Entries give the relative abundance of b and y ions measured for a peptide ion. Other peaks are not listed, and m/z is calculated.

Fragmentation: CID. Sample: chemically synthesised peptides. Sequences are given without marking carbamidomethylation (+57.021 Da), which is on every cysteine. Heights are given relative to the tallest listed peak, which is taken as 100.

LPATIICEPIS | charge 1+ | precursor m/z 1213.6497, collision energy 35
383.23|3 [b(4)+] 445.23|1 [y(4)+] 496.31|12 [b(5)+] 605.26|4 [y(5)+] 609.40|12 [b(6)+]
718.34|6 [y(6)+] 769.43|9 [b(7)+] 831.43|2 [y(7)+] 898.47|100 [b(8)+] 932.48|2 [y(8)+]
995.52|10 [b(9)+] 1003.51|1 [y(9)+] 1100.57|3 [y(10)+] 1108.61|51 [b(10)+]

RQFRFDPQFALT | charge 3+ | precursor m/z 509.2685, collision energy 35
233.15|3 [y(2)+] 285.17|1 [b(2)+] 294.67|1 [b(4)++] 304.19|1 [y(3)+] 368.21|1 [b(5)++]
425.72|58 [b(6)++] 432.24|20 [b(3)+] 451.26|1 [y(4)+] 474.25|1 [b(7)++] 538.28|7 [b(8)++]
547.79|1 [y(9)++] 579.31|1 [y(5)+] 588.34|1 [b(4)+] 611.81|14 [b(9)++] 647.33|100 [b(10)++]
676.37|1 [y(6)+] 735.40|1 [b(5)+] 791.39|1 [y(7)+] 850.43|1 [b(6)+]

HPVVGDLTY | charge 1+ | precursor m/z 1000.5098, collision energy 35
283.13|1 [y(2)+] 334.19|6 [b(3)+] 396.21|1 [y(3)+] 433.26|9 [b(4)+] 490.28|6 [b(5)+]
511.24|1 [y(4)+] 568.26|3 [y(5)+] 605.30|21 [b(6)+] 667.33|19 [y(6)+] 718.39|39 [b(7)+]
766.40|45 [y(7)+] 819.44|58 [b(8)+] 863.45|100 [y(8)+]

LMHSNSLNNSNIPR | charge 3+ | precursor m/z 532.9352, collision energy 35
175.12|6 [y(1)+] 193.13|1 [y(3)++] 235.12|1 [b(4)++] 245.13|2 [b(2)+] 250.15|2 [y(4)++]
272.17|100 [y(2)+] 292.14|1 [b(5)++] 293.67|4 [y(5)++] 335.65|5 [b(6)++] 350.69|21 [y(6)++]
382.19|9 [b(3)+] 385.26|38 [y(3)+] 392.19|49 [b(7)++] 407.71|69 [y(7)++] 449.22|52 [b(8)++]
464.25|8 [y(8)++] 469.22|5 [b(4)+] 499.30|96 [y(4)+] 506.24|53 [b(9)++] 549.75|42 [b(10)++]
564.79|2 [y(10)++] 583.27|9 [b(5)+] 586.33|67 [y(5)+] 606.77|23 [b(11)++] 608.31|6 [y(11)++]
663.32|99 [b(12)++] 670.30|34 [b(6)+] 676.84|6 [y(12)++] 700.37|62 [y(6)+] 711.84|4 [b(13)++]
742.36|2 [y(13)++] 783.38|65 [b(7)+] 814.42|87 [y(7)+] 897.42|23 [b(8)+] 927.50|1 [y(8)+]
1011.47|4 [b(9)+] 1098.50|1 [b(10)+] 1212.54|1 [b(11)+]

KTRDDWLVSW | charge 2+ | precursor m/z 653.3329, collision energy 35
205.10|14 [y(1)+] 230.15|1 [b(2)+] 292.13|61 [y(2)+] 308.66|1 [b(5)++] 386.25|2 [b(3)+]
391.20|7 [y(3)+] 401.70|2 [b(6)++] 458.24|18 [b(7)++] 504.28|3 [y(4)+] 507.77|75 [b(8)++]
538.76|1 [y(8)++] 551.29|66 [b(9)++] 589.29|1 [y(9)++] 616.30|41 [b(5)+] 690.36|14 [y(5)+]
802.38|12 [b(6)+] 805.39|1 [y(6)+] 915.47|39 [b(7)+] 920.41|1 [y(7)+] 1014.54|100 [b(8)+]
1076.52|2 [y(8)+] 1101.57|8 [b(9)+] 1177.56|6 [y(9)+]

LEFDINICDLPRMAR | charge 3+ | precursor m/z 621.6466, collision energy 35
175.12|1 [y(1)+] 189.10|1 [y(3)++] 243.13|10 [b(2)+] 246.16|1 [y(2)+] 267.15|1 [y(4)++]
315.68|1 [y(5)++] 372.22|4 [y(6)++] 377.20|1 [y(3)+] 390.20|1 [b(3)+] 429.73|1 [y(7)++]
505.23|2 [b(4)+] 509.75|5 [y(8)++] 533.30|1 [y(4)+] 566.29|2 [y(9)++] 623.31|1 [y(10)++]
630.35|1 [y(5)+] 679.86|10 [y(11)++] 732.36|1 [b(6)+] 737.37|14 [y(12)++] 743.43|1 [y(6)+]
809.39|2 [b(13)++] 810.90|100 [y(13)++] 845.44|1 [b(7)+] 858.46|1 [y(7)+] 875.42|8 [y(14)++]
1005.47|1 [b(8)+] 1018.49|1 [y(8)+] 1120.50|1 [b(9)+] 1245.62|1 [y(10)+] 1358.70|1 [y(11)+]

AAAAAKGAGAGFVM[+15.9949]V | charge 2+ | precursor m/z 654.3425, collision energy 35
214.12|3 [b(3)+] 265.12|36 [y(2)+] 271.16|1 [b(7)++] 285.16|9 [b(4)+] 306.68|1 [b(8)++]
335.19|1 [b(9)++] 356.19|17 [b(5)+] 364.19|19 [y(3)+] 399.22|1 [b(11)++] 472.75|4 [b(12)++]
484.29|12 [b(6)+] 511.26|7 [y(4)+] 512.27|3 [y(11)++] 522.29|19 [b(13)++] 541.31|5 [b(7)+]
547.79|11 [y(12)++] 568.28|29 [y(5)+] 583.31|12 [y(13)++] 595.80|100 [b(14)++] 612.35|59 [b(8)+]
618.82|1 [y(14)++] 639.32|16 [y(6)+] 669.37|15 [b(9)+] 696.34|56 [y(7)+] 740.40|45 [b(10)+]
767.38|3 [y(8)+] 797.43|11 [b(11)+] 824.40|34 [y(9)+] 944.49|37 [b(12)+] 952.49|20 [y(10)+]
1023.53|15 [y(11)+] 1043.56|97 [b(13)+] 1094.57|3 [y(12)+] 1165.60|1 [y(13)+] 1190.60|1 [b(14)+]

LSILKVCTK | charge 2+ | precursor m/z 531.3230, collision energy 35
201.12|11 [b(2)+] 248.16|5 [y(2)+] 254.13|1 [y(4)++] 278.20|1 [b(5)++] 314.21|21 [b(3)+]
318.18|3 [y(5)++] 374.72|9 [y(6)++] 407.75|1 [b(7)++] 408.19|21 [y(3)+] 427.29|13 [b(4)+]
431.26|100 [y(7)++] 458.27|1 [b(8)++] 474.78|100 [y(8)++] 507.26|66 [y(4)+] 555.39|3 [b(5)+]
635.35|94 [y(5)+] 654.45|14 [b(6)+] 748.44|84 [y(6)+] 814.49|7 [b(7)+] 861.52|26 [y(7)+]
915.53|8 [b(8)+] 948.55|7 [y(8)+]

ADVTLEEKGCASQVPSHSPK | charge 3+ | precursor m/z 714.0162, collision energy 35
244.17|2 [y(2)+] 278.15|1 [y(5)++] 286.14|2 [b(3)+] 326.67|7 [y(6)++] 331.20|3 [y(3)+]
376.21|1 [y(7)++] 387.19|5 [b(4)+] 440.24|1 [y(8)++] 468.26|2 [y(4)+] 472.24|2 [b(9)++]
483.75|4 [y(9)++] 500.27|4 [b(5)+] 519.27|3 [y(10)++] 552.26|2 [b(10)++] 555.29|3 [y(5)+]
587.77|3 [b(11)++] 599.29|4 [y(11)++] 627.80|9 [y(12)++] 629.31|8 [b(6)+] 631.29|5 [b(12)++]
652.34|100 [y(6)+] 691.85|16 [y(13)++] 695.32|14 [b(13)++] 744.85|5 [b(14)++] 751.41|14 [y(7)+]
756.37|15 [y(14)++] 758.36|3 [b(7)+] 793.38|1 [b(15)++] 820.89|36 [y(15)++] 877.43|33 [y(16)++]
879.47|6 [y(8)+] 886.45|2 [b(8)+] 905.43|4 [b(17)++] 943.47|1 [b(9)+] 948.94|3 [b(18)++]
966.50|5 [y(9)+] 997.47|1 [b(19)++] 1035.00|1 [y(19)++] 1037.54|2 [y(10)+] 1103.50|3 [b(10)+]
1174.54|4 [b(11)+] 1197.57|1 [y(11)+] 1254.59|1 [y(12)+] 1261.57|2 [b(12)+] 1382.68|1 [y(13)+]
1389.63|2 [b(13)+] 1488.70|2 [b(14)+] 1585.75|1 [b(15)+] 1672.78|1 [b(16)+]